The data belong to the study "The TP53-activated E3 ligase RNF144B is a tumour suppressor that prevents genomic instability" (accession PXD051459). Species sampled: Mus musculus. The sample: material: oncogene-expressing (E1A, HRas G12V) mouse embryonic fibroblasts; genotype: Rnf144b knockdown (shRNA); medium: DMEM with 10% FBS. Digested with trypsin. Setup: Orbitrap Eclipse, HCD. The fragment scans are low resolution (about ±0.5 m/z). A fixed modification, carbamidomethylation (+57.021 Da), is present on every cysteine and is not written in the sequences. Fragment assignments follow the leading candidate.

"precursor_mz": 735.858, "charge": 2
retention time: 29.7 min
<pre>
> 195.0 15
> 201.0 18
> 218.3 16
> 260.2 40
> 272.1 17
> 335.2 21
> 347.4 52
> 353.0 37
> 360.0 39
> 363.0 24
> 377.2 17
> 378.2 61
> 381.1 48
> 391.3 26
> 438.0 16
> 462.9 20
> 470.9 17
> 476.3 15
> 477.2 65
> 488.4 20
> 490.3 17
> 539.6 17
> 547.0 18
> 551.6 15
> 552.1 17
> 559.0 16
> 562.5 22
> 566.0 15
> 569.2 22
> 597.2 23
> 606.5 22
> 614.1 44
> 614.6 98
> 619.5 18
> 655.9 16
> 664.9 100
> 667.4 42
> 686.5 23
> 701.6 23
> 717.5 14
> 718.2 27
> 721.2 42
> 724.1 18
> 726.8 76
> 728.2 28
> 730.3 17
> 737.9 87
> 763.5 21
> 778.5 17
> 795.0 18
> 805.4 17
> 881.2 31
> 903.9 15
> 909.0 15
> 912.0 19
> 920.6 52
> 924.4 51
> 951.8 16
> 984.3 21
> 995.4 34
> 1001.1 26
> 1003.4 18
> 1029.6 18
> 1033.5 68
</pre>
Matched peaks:
| m/z | ion |
|---|---|
| 260.2 | y2 +LK |
| 347.4 | y3 +S |
| 476.3 | y4 +E |
| 805.4 | y7 +EEA |
| 920.6 | y8 +D |
| 1033.5 | y9 +L |
| 664.9 | y12^2 +THG |
| 381.1 | b4 |
| 924.4 | b9 |
| 995.4 | b10 +A |
| 726.8 | parent-H2O^2 |
Call: AATHGLDEEAESLK
Chance of being right: 0.99
PTMs: none
Calculated mass: 1469.6998 Da
Intensity explained: 29%
Source protein: Coatomer subunit alpha (Copa, Q8CIE6)
Order not fixed by the main ion series: T3-H4, L13-K14